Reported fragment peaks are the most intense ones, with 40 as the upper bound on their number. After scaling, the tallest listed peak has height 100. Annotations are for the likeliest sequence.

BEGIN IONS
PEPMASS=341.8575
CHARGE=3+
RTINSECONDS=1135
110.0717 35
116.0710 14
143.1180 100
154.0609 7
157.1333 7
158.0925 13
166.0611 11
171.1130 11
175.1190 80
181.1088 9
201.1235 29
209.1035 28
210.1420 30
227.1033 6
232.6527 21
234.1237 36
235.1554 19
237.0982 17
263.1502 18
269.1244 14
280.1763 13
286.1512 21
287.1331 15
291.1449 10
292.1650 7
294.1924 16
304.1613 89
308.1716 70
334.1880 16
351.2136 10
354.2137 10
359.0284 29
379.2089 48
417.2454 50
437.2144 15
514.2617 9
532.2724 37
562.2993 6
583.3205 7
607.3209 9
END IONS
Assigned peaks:
175.1190 → y1
304.1613 → y2
417.2454 → y3
532.2724 → y4
171.1130 → b1
308.1716 → b2
379.2089 → b3
607.3209 → b5
158.0925 → y1-NH3
286.1512 → y2-H2O
287.1331 → y2-NH3
514.2617 → y4-H2O
143.1180 → a1
280.1763 → a2
351.2136 → a3
181.1088 → int. HA-CO
209.1035 → int. HA
437.2144 → int. HAID
110.0717 → Imm-H
Putative IDs: {"(cam)-IHAIDIER": "medium", "IH(cam)AIDIER": "very low"}
From protein: Large ribosomal subunit protein uL3 (rplC, A0A177P0J0); Protein positions: 180-187; Neutral mass: 1022.551 Da

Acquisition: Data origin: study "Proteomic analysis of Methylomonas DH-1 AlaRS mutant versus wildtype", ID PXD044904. Organism: Methylomonas sp. Recorded for this sample: strain: DH-1; material: cells; medium: nitrate mineral salts medium with 20% methane. Enzyme: trypsin. The mass spectrometer used was Q Exactive Plus, with HCD as the fragmentation method.